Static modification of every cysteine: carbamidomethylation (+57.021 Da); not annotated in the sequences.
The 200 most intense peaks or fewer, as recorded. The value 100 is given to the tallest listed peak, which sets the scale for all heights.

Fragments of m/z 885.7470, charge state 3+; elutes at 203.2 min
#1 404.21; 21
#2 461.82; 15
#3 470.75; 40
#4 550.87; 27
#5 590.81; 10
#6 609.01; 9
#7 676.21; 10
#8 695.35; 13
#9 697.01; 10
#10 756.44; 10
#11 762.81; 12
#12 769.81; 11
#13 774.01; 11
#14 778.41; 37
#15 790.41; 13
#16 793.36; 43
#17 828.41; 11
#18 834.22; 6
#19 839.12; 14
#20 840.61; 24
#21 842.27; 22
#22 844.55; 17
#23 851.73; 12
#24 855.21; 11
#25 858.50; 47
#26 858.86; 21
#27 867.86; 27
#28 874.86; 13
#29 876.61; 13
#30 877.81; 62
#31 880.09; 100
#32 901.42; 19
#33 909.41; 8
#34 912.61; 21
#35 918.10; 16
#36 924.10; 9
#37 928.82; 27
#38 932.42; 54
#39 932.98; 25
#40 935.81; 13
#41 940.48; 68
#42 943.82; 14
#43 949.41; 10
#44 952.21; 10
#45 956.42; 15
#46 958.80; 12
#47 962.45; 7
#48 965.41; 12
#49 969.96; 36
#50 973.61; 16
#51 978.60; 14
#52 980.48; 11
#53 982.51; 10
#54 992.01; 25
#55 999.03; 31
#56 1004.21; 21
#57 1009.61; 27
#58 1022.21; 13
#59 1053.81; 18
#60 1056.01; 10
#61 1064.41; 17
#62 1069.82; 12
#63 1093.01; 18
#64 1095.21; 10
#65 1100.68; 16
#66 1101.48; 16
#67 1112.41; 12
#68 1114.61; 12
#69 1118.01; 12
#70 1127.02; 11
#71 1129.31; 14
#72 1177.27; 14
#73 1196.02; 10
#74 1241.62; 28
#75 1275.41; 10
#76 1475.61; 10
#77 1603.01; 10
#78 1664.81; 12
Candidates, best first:
1. DIGLFNGYVDSNFICFPYETQR	0.90
Chemical formula: C121H171N29O37S; Calculated monoisotopic mass: 2654.2111 Da; Mass error: +3.0 ppm; Share of listed intensity explained: 34%; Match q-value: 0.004; From protein: Heterodisulfide reductase subunit A (DSCW_40220, A0A5K7Z7A9); Position in protein: 489-510; Measured neutral mass: 2654.219 Da; Residues whose order the peaks leave open: D1-L4, F5-G7, Y8-V9, D10-I14, Y18-E19, T20-R22
Peak labels: 880.09 is p-H2O+++, 940.48 is y7, 932.42 is b16++, 858.50 is b15++, 793.36 is y6, 470.75 is y7++, 778.41 is b14++, 969.96 is y15++, 550.87 is y8++, 404.21 is y3, 839.12 is y13++, 1129.31 is y18++, 980.48 is b17++, 962.45 is b9-NH3

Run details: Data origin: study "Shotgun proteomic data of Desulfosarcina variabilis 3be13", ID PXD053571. The specimen is from Desulfosarcina variabilis str. Montpellier. Desulfosarcina variabilis 3be13, a sulfate-reducing bacterium, was grown on different organic substrates and analysed by shotgun proteomics. The design compares protein abundance across substrate adaptation conditions with biological replicates. Experimental condition: strain: 3be13; material: cell pellet. Proteolysis was carried out with trypsin. Spectrometer: Bruker Daltonics amaZon series. Low-resolution MS/MS; allow 0.5 m/z on fragment masses.